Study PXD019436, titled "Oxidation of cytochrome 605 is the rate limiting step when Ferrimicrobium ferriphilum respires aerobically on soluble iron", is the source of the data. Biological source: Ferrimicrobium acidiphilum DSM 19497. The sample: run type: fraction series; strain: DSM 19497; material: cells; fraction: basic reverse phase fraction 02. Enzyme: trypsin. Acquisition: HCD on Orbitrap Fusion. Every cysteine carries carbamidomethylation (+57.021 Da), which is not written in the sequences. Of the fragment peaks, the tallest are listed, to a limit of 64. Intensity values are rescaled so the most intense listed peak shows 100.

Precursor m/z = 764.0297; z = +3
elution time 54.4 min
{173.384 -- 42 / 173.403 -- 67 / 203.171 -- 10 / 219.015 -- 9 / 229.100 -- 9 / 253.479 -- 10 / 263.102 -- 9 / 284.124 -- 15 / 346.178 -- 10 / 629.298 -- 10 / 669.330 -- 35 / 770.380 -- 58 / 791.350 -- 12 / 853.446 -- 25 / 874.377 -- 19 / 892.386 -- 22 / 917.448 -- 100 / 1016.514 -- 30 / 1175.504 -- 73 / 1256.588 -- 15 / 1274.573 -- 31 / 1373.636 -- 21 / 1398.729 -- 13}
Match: WSN[Deamidated]GTPFTPADVVFTFDM[Oxidation]LK 80%; or anything else 20%
Labelled peaks: 263.102 internal FD; 284.124 internal PAD; 346.178 internal TPF; 629.298 internal PFTPAD; 669.330 y5; 770.380 y6; 853.446 y7-CH4SO; 874.377 b8-H2O; 892.386 b8; 917.448 y7; 1016.514 y8; 1175.504 b11; 1274.573 b12; 1373.636 b13